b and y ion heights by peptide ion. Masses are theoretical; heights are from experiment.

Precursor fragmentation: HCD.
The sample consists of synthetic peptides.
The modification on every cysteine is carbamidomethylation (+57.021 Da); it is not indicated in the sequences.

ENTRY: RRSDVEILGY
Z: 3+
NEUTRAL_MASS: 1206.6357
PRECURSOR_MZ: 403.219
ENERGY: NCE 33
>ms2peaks
157.108  27 = b2^2+, 182.081  2927 = y1, 200.624  31 = b3^2+, 239.103  1326 = y2, 258.138  2367 = b4^2+
307.672  467 = b5^2+, 313.210  42 = b2, 372.193  10000 = b6^2+, 428.735  2461 = b7^2+, 485.277  802 = b8^2+
513.788  721 = b9^2+, 515.268  166 = b4, 614.337  94 = b5, 743.379  956 = b6, 856.464  276 = b7
$$$$

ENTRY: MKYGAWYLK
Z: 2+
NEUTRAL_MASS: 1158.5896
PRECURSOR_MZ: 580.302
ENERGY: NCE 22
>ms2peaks
147.113  977 = y1, 260.143  6338 = b2, 260.197  457 = y2, 423.206  1547 = b3, 423.260  285 = y3
480.228  117 = b4, 507.249  48 = b8^2+, 514.782  2913 = y8^2+, 551.265  186 = b5, 609.340  475 = y4
680.377  265 = y5, 737.398  2412 = y6, 900.461  10000 = y7, 1013.491  643 = b8, 1028.556  672 = y8
$$$$

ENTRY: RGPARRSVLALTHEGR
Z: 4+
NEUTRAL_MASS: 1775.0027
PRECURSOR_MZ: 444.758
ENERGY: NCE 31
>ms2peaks
175.119  3315 = y1, 181.095  906 = y3^2+, 232.140  6255 = y2, 232.146  6255 = b6^3+, 249.625  9707 = y4^2+
261.156  784 = b7^3+, 269.664  594 = b5^2+, 294.179  507 = b8^3+, 300.148  4507 = y5^2+, 331.874  1593 = b9^3+
347.715  485 = b6^2+, 355.553  5049 = b10^3+, 356.690  651 = y6^2+, 361.183  9756 = y3, 382.220  405 = b4
392.209  182 = y7^2+, 393.247  5933 = b11^3+, 413.570  612 = y11^3+, 426.930  4202 = b12^3+, 448.751  314 = y8^2+
472.616  1732 = b13^3+, 497.307  1050 = b9^2+, 498.242  10000 = y4, 515.630  2306 = b14^3+, 532.825  4641 = b10^2+
534.638  764 = b15^3+, 538.321  405 = b5, 540.641  1997 = y15^3+, 589.367  3071 = b11^2+, 599.290  4814 = y5
619.852  277 = y11^2+, 639.891  694 = b12^2+, 712.374  837 = y6, 783.411  592 = y7
$$$$

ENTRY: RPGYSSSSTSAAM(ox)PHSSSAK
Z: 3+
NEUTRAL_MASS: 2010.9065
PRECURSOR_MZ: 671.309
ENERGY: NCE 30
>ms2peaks
147.113  787 = y1, 357.182  3296 = y7^2+, 430.700  1400 = y8^2+, 462.215  423 = b9^2+, 466.219  1335 = y9^2+
479.246  1306 = y5, 501.737  588 = y10^2+, 505.731  702 = b10^2+, 541.249  1993 = b11^2+, 545.253  1273 = y11^2+
576.768  3540 = b12^2+, 595.777  619 = y12^2+, 616.305  1205 = y6, 713.358  10000 = y7, 735.342  977 = b7
767.341  456 = b15^2+, 810.857  438 = b16^2+, 822.374  1000 = b8, 860.393  1603 = y8, 897.889  492 = b18^2+
923.422  797 = b9, 931.430  2343 = y9, 933.408  908 = b19^2+, 1002.467  1038 = y10, 1010.454  933 = b10
1081.491  1127 = b11, 1089.499  1166 = y11, 1152.528  1702 = b12, 1299.563  1080 = b13
$$$$

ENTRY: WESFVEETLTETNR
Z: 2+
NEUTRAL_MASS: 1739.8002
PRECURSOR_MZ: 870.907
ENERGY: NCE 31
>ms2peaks
175.119  1901 = y1, 289.162  499 = y2, 316.129  4795 = b2, 390.210  1940 = y3, 403.161  1967 = b3
519.252  1316 = y4, 550.230  503 = b4, 620.300  2856 = y5, 649.298  567 = b5, 733.384  2563 = y6
834.432  4351 = y7, 963.474  4734 = y8, 1092.517  10000 = y9, 1191.585  5332 = y10, 1338.654  2920 = y11
1425.686  6904 = y12, 1554.728  1095 = y13
$$$$

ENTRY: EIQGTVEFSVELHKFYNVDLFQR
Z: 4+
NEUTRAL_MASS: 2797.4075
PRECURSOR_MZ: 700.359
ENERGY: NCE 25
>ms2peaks
243.134  595 = b2, 563.330  276 = y4, 570.298  239 = y13^3+, 582.302  308 = b15^3+, 665.351  10000 = y10^2+
678.357  793 = y5, 681.355  943 = y16^3+, 724.369  699 = y17^3+, 733.881  293 = y11^2+, 757.392  1302 = y18^3+
777.425  367 = y6, 790.423  574 = y12^2+, 791.074  351 = y19^3+, 810.081  3210 = y20^3+, 852.768  1194 = y21^3+
854.944  518 = y13^2+, 904.478  565 = y14^2+, 947.994  794 = y15^2+, 1021.528  900 = y16^2+
$$$$